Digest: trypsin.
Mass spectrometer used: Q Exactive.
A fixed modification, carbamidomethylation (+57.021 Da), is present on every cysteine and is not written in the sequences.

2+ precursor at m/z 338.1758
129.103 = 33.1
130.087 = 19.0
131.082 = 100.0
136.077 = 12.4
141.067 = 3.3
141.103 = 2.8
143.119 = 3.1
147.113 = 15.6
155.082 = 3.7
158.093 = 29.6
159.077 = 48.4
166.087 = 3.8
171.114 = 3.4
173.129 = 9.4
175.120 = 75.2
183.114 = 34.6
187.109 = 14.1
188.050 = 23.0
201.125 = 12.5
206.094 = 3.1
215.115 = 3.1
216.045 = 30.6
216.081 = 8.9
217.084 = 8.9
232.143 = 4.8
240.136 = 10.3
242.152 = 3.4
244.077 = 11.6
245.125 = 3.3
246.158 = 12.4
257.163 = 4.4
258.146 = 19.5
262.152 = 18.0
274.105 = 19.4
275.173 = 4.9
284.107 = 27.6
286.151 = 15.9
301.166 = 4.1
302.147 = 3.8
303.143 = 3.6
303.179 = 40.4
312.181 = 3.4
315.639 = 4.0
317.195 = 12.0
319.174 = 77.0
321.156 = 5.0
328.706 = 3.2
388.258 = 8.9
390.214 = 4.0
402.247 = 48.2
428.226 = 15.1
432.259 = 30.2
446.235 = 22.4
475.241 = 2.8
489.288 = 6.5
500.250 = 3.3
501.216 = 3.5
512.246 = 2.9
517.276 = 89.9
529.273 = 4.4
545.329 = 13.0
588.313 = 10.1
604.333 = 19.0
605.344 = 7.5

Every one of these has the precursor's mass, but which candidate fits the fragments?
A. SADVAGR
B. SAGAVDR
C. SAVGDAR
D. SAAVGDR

Option A. Matches among the b and y ions: 8 for A, 4 for B, 6 for C and 5 for D.

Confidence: high, 99%
Matched peaks:
y1	175.120
y2	232.143
y3	303.179
y4	402.247
y5	517.276
y6	588.313
b2	159.077
b3	274.105
y1-NH3	158.093
y2-NH3	215.115
y3-NH3	286.151
y5-NH3	500.250
b2-H2O	141.067
a2	131.082
int VA-CO	143.119
int VA	171.114